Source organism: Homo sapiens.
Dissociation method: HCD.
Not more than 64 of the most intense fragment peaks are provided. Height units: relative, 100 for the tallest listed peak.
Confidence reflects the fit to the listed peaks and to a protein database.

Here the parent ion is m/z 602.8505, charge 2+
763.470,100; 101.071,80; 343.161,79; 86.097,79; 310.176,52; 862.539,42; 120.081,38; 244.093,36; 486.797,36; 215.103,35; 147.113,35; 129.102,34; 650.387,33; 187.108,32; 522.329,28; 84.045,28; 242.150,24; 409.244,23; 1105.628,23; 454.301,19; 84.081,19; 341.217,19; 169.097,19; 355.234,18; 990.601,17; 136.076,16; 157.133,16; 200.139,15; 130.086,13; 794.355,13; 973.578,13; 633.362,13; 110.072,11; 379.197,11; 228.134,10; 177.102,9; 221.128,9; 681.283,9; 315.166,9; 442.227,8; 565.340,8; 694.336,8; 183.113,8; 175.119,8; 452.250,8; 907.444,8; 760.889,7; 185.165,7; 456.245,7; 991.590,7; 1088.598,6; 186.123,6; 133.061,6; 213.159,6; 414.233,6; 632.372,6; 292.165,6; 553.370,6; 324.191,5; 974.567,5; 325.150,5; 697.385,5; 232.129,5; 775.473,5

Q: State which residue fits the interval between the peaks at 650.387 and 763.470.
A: A difference of 113.083 is observed; it matches leucine or isoleucine (L/I), residue mass 113.084.

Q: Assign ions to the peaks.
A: {"147.113": "y1", "310.176": "y2", "409.244": "y3", "522.329": "y4", "650.387": "y5", "763.470": "y6", "862.539": "y7", "990.601": "y8", "1105.628": "y9", "215.103": "b2", "343.161": "b3", "442.227": "b4", "129.102": "y1-H2O", "130.086": "y1-NH3", "292.165": "y2-H2O", "633.362": "y5-NH3", "973.578": "y8-NH3", "1088.598": "y9-NH3", "325.150": "b3-H2O", "187.108": "a2", "315.166": "a3", "414.233": "a4", "185.165": "VL-CO internal", "200.139": "QV-CO internal", "213.159": "VL internal", "228.134": "QV internal", "242.150": "LQ internal", "244.093": "DQ internal", "341.217": "QVL internal", "355.234": "LQL internal", "454.301": "VLQL internal", "456.245": "DQVL internal", "84.045": "immonium Q-NH3", "84.081": "immonium K-NH3", "86.097": "immonium L/I", "101.071": "immonium Q", "136.076": "immonium Y"}

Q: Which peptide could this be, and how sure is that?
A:
* VDQVLQLVYK: 0.99